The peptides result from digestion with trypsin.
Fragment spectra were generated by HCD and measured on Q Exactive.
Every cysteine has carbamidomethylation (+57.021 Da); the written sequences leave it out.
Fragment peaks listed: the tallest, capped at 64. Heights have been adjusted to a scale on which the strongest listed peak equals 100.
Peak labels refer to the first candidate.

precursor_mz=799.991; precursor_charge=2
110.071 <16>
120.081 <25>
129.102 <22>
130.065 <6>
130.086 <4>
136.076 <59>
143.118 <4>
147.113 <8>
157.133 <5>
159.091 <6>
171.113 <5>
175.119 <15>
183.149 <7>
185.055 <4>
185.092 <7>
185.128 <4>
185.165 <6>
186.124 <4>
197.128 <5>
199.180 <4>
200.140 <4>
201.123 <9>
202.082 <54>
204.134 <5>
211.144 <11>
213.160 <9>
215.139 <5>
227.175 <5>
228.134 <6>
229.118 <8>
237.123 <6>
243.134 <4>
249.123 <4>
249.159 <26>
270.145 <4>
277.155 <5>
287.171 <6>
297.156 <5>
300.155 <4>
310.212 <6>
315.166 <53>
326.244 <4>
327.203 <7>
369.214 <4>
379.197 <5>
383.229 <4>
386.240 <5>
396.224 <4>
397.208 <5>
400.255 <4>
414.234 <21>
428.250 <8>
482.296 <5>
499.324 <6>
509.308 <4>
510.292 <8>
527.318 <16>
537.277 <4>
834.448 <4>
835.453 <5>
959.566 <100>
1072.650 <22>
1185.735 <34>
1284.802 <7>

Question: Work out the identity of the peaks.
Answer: imm. Y = 136.08; internal-LA-28 = 157.13; y1 = 175.12; internal-IP-28 = 183.15; b2-17 = 185.06; internal-LA = 185.13; internal-LV-28 = 185.17; internal-LI-28 = 199.18; internal-NL-28 = 200.14; b2 = 202.08; internal-IP = 211.14; internal-LV = 213.16; internal-LI = 227.18; internal-NL = 228.13; a3 = 287.17; b3-18 = 297.16; internal-PLV = 310.21; b3 = 315.17; internal-LVL = 326.24; internal-NLV = 327.20; a4 = 386.24; b4-18 = 396.22; b4-17 = 397.21; b4 = 414.23; a5 = 499.32; b5-18 = 509.31; b5-17 = 510.29; b5 = 527.32; y5 = 537.28; y9 = 959.57; y10 = 1072.65; y11 = 1185.74; y12 = 1284.80

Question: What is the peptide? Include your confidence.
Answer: SNLVLIPLVLAGYAR
Confidence: 0.90

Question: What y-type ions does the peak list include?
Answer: y1, y5, y9, y10, y11 and y12.

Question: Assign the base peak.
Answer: The signal at m/z 959.566 is annotated y9: the last 9 residues (PLVLAGYAR), charge 1+.

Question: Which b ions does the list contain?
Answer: b2, b3, b4 and b5.